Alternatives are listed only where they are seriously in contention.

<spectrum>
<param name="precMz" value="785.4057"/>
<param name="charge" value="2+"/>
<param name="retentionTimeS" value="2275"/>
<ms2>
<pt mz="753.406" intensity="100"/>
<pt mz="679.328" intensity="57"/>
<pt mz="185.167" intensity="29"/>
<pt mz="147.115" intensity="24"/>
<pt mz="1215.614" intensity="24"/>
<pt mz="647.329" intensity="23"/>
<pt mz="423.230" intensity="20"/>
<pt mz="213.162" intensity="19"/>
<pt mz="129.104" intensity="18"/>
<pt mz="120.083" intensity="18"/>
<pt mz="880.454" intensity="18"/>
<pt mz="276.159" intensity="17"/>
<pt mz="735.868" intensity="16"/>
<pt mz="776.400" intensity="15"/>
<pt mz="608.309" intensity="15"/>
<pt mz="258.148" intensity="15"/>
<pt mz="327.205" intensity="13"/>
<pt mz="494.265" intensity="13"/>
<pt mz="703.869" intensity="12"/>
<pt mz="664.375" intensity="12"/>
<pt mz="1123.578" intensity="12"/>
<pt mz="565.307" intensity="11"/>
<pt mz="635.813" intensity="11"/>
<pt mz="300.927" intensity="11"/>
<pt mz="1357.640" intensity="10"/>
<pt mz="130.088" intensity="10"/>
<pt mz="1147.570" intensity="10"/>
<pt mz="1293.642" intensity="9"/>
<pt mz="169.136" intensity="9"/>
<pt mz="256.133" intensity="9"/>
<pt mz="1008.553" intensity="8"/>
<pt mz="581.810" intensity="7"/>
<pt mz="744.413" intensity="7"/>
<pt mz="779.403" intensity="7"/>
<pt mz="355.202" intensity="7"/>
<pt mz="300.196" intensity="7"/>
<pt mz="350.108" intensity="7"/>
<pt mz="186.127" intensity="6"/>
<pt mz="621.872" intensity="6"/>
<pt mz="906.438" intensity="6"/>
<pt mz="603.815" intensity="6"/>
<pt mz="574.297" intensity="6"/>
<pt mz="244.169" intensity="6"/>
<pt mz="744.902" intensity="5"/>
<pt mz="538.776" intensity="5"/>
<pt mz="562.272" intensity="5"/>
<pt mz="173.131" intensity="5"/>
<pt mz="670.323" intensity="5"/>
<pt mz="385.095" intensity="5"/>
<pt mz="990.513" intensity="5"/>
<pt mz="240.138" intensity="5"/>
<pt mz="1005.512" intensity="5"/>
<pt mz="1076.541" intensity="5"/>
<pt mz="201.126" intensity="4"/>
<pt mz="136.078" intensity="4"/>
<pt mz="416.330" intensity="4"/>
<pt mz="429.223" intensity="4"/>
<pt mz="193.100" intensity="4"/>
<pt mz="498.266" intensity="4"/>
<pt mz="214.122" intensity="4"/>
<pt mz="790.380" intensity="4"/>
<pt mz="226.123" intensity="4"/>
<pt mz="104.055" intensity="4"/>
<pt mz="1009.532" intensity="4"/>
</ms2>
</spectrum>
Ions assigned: y1 147.115 | y2 276.159 | y3 423.230 | y4 494.265 | y5 565.307 | y6 664.375 | y7 779.403 | y8 880.454 | y9 1008.553 | y10 1123.578 | y11 2+ 635.813 | y12 1357.640 | y12 2+ 679.328 | y13 2+ 735.868 | b2 213.162 | b3 300.196 | b8 906.438 | b9 1005.512 | b10 1076.541 | b10 2+ 538.776 | b11 2+ 574.297 | y1-H2O 129.104 | y1-NH3 130.088 | y2-H2O 258.148 | y11-CH4SO 2+ 603.815 | y12-CH4SO 1293.642 | y12-CH4SO 2+ 647.329 | y12-H2O 2+ 670.323 | y13-CH4SO 2+ 703.869 | b4-H2O 429.223 | b5-CH4SO 498.266 | a2 185.167 | p-CH4SO 2+ 753.406 | p-H2O 2+ 776.400 | int LS-CO 173.131 | int LS 201.126 | int SM[+15.9949]D 350.108 | imm M 104.055 | imm F 120.083
Candidate peptides:
  VLSM[+15.9949]DKTDVAAFEK - very high
Molecular formula: C68H112N16O24S
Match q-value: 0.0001
Likely also present: TGPVPQTVEGAESAAR [z=2] - b3 256.133 | b4 355.202 | y8 790.380 | y12 1215.614

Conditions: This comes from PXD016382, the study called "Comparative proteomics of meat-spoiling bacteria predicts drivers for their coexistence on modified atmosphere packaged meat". Recorded for this sample: material: bacterial cells; medium: meat simulation medium; time: exponential growth phase. Proteins were digested with trypsin. Fragmentation by HCD; spectra measured on Q Exactive HF-X.